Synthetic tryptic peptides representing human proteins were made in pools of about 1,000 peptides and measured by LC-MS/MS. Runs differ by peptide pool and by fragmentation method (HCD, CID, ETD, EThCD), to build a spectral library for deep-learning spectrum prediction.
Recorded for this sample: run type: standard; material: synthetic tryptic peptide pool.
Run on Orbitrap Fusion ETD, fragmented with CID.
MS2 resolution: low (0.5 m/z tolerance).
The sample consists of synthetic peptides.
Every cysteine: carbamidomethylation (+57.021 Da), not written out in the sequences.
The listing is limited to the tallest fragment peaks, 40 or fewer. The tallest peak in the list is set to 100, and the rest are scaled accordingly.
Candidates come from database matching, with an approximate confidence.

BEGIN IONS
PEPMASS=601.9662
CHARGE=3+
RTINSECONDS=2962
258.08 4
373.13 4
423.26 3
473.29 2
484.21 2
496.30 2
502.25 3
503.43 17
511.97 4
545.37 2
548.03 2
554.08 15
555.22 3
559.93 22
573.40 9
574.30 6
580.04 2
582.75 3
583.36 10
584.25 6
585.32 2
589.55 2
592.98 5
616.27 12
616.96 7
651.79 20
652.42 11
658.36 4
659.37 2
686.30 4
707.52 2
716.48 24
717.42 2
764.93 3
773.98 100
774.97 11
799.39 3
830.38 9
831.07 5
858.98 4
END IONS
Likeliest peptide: SGIDEALLCWYHIAR, confident, 99%
Mods: only the fixed ones
Molecular formula: C81H122N22O23S
Precursor error: -0.3 ppm
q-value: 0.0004
Specificity: one end was not made by the enzyme
Order not shown by the fragments: H12-R15
Fragment ions: 258.08 = b3, 373.13 = b4, 423.26 = y6^2, 484.21 = b5-18, 496.30 = y4, 502.25 = b5, 503.43 = y7^2, 554.08 = y13^3, 559.93 = y8^2, 573.40 = b10^2, 616.27 = y9^2, 651.79 = y10^2, 686.30 = b7, 716.48 = y11^2, 773.98 = y12^2, 799.39 = b8, 830.38 = y13^2, 858.98 = y14^2